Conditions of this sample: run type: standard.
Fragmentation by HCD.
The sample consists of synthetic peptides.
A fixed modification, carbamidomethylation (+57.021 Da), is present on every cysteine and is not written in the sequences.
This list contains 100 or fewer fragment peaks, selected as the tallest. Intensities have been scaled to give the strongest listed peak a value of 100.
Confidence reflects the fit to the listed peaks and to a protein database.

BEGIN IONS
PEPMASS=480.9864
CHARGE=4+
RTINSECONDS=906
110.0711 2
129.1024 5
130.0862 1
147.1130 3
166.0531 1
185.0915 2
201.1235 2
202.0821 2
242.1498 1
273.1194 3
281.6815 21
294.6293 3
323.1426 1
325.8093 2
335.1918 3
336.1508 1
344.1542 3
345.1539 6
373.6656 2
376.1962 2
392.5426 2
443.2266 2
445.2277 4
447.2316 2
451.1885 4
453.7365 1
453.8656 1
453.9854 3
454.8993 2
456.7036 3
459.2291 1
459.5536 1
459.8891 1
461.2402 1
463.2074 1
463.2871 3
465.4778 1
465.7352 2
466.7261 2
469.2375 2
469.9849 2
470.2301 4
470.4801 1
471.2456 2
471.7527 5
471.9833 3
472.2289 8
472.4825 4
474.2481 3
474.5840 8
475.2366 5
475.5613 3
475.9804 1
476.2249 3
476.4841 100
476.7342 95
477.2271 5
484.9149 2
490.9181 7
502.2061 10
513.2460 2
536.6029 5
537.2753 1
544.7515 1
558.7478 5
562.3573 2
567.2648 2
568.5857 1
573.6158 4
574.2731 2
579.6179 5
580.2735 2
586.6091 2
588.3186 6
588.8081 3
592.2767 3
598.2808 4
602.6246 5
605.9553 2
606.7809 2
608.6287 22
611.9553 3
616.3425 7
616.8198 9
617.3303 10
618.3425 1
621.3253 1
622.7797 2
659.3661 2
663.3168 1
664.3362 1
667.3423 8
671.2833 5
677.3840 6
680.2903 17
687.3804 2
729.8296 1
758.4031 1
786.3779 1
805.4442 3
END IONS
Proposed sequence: PSEHHTGPCLQDVKSTK 0.99
Modified residues: only the fixed ones; Monoisotopic mass: 1919.9160 Da; Precursor error: +0.3 ppm; Share of listed intensity explained: 68%
Assigned peaks: 110.07 = imm H | 129.10 = y1-H2O | 130.09 = y1-NH3 | 147.11 = y1 | 185.09 = b2 | 242.15 = internal LQ | 281.68 = y5++ | 294.63 = b5++ | 335.19 = y3 | 336.15 = b6-H2O++ | 345.15 = b6++ | 373.67 = b7++ | 392.54 = y10+++ | 445.23 = y12+++ | 451.19 = b4 | 453.87 = b12+++ | 463.29 = y4 | 476.48 = precursor-H2O++++ | 476.73 = precursor-NH3++++ | 490.92 = y13+++ | 502.21 = b9++ | 536.60 = y14+++ | 558.75 = b10++ | 562.36 = y5 | 579.62 = y15+++ | 592.28 = b16+++ | 608.63 = y16+++ | 616.82 = y11++ | 622.78 = b11++ | 659.37 = y6-H2O | 667.34 = y12++ | 671.28 = b6-H2O | 677.38 = y6 | 680.29 = b12++ | 729.83 = b13++ | 805.44 = y7